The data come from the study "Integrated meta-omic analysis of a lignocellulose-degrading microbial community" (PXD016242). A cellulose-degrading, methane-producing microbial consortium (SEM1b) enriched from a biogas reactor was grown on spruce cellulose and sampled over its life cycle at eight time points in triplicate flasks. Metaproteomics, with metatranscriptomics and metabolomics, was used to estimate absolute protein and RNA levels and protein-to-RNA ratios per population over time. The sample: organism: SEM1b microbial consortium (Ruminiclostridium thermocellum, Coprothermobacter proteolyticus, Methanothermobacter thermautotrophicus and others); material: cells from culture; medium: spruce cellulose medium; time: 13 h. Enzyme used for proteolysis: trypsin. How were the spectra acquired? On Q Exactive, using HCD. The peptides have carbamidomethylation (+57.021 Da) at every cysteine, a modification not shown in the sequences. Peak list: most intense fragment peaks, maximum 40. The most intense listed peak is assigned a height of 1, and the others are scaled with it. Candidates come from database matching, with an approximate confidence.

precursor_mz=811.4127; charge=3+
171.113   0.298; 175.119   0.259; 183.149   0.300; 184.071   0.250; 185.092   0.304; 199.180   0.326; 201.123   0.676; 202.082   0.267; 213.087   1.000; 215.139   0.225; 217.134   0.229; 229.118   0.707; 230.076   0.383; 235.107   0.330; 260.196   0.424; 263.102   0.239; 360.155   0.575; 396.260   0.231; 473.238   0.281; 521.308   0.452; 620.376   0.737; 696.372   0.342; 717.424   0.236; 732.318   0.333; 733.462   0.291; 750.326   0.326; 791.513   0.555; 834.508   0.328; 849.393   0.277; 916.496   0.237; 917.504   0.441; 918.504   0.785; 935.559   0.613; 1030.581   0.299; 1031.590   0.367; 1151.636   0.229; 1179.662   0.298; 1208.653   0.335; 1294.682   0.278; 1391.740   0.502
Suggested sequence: VESDTFAVLDFGSETTIVNFLK (99%)
Modifications: none | Molecular formula: C111H170N24O37 | Precursor mass error: +0.2 ppm | Intensity explained: 37% | Bond coverage: 11 of 21 | From protein: Type IV pilus assembly protein PilM (Cthe_0656, A3DD62) | Protein's organism: Acetivibrio thermocellus | Neutral mass: 2431.216 Da | Order not fixed by the main ion series: V1-E2, S3-A7, L9-F11, S13-E14, N19-F20, L21-K22
Matched peaks: 620.376 (y5); 229.118 (b2); 201.123 (a2); 935.559 (y8); 521.308 (y4); 260.196 (y2); 1208.653 (y11); 732.318 (b7-H2O); 834.508 (y7); 750.326 (b7); 733.462 (y6); 849.393 (b8); 1151.636 (y10)